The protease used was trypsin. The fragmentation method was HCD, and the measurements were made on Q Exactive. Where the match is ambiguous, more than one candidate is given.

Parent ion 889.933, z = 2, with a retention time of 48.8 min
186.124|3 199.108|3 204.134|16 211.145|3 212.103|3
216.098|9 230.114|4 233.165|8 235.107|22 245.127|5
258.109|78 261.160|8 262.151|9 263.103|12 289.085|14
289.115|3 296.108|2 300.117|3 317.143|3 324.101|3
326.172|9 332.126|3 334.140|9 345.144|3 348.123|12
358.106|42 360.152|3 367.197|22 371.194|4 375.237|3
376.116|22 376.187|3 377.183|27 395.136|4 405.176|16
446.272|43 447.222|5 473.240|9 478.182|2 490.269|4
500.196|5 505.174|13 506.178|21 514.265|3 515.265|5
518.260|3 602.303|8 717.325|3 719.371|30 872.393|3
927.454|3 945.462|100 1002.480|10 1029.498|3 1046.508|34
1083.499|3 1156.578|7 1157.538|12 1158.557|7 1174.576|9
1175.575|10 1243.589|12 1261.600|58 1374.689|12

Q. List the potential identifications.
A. AADFLSQTPEGTDALSR
Confidence: 99%
Alternatives: n/a

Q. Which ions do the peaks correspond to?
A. 199.11 is internal TP, 216.10 is internal SQ, 230.11 is a3, 233.17 is internal FL-CO, 235.11 is internal DF-CO, 245.13 is y2-NH3, 258.11 is b3, 261.16 is internal FL, 262.15 is y2, 263.10 is internal DF, 317.14 is internal SQT, 334.14 is internal ADF, 375.24 is y3, 376.19 is internal DFL, 377.18 is a4, 405.18 is b4, 446.27 is y4, 447.22 is internal ADFL, 473.24 is y9++, 490.27 is a5, 500.20 is internal PEGTD, 518.26 is b5, 719.37 is y7, 927.45 is y9-H2O, 945.46 is y9, 1046.51 is y10, 1157.54 is y11-NH3, 1174.58 is y11, 1175.58 is y11 iso1, 1243.59 is y12-H2O, 1261.60 is y12, 1374.69 is y13

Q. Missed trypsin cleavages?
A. No site was missed.

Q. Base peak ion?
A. Assignment for m/z 945.462: y9, i.e. the last 9 residues (PEGTDALSR), charge 1+.

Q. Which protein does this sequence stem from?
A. Uncharacterized protein (LMXM_36_2270, E9AT04), residues 174 to 190.

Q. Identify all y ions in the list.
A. y2, y3, y4, y7, y9, y10, y11, y12 and y13.